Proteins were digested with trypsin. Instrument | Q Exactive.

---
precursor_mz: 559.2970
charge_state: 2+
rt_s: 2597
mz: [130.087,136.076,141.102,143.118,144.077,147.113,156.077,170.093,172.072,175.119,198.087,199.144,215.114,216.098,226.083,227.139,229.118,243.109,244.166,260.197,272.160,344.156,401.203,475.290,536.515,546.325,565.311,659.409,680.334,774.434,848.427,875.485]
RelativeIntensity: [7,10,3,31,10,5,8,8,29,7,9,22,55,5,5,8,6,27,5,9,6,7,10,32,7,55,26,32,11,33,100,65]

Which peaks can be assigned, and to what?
{"y1-NH3": 130.087, "a1": 144.077, "y1": 147.113, "b1": 172.072, "internal SQ-H2O": 198.087, "a2": 215.114, "internal SQ": 216.098, "b2-NH3": 226.083, "internal DI": 229.118, "b2": 243.109, "y2": 260.197, "internal IAS": 272.160, "b3": 344.156, "internal ATDI": 401.203, "y4": 475.290, "y5": 546.325, "y6": 659.409, "y7": 774.434, "y8": 875.485}

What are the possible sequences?
  [Carbamidomethyl]-NATDIASQIK (confidence 85%)

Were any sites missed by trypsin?
No.

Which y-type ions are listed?
y1, y2, y4, y5, y6, y7 and y8.